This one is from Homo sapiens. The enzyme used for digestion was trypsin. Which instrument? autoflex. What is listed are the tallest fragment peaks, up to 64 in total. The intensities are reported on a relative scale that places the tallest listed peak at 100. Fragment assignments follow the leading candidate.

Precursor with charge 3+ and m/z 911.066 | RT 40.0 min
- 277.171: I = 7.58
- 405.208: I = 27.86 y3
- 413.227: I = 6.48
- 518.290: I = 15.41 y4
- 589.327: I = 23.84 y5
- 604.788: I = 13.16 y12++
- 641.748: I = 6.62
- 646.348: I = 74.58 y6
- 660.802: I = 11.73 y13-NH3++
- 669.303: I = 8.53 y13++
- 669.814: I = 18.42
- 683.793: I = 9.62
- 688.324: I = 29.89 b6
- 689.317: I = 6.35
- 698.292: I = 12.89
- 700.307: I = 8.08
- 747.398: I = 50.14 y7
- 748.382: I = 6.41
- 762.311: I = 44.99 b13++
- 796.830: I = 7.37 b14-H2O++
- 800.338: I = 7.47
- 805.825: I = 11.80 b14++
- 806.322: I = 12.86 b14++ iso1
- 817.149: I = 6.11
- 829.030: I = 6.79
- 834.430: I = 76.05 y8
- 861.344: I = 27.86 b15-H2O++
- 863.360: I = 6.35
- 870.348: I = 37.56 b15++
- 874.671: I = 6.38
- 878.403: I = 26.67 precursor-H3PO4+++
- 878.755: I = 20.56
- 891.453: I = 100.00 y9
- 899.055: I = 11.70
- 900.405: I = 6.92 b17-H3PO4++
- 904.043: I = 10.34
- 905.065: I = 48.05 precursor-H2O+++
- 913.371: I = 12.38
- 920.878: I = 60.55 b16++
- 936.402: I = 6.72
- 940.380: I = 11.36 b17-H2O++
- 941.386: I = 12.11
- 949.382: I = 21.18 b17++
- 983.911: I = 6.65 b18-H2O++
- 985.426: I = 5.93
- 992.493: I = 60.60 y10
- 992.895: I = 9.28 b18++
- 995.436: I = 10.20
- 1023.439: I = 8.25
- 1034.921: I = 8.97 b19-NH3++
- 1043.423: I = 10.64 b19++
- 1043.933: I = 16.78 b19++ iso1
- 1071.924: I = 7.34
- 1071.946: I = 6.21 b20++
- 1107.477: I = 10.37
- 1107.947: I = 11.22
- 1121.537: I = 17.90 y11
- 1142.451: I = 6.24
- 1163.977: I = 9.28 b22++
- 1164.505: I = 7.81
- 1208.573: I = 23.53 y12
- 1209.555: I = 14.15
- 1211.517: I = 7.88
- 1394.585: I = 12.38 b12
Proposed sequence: SDISERPS[Phospho]VDDIESETGSTGALETR
P(correct): 0.80
Other candidates: S[Phospho]DISERPSVDDIESETGSTGALETR 0.15; SDIS[Phospho]ERPSVDDIESETGSTGALETR 0.05
Same sequence; the site is what is uncertain.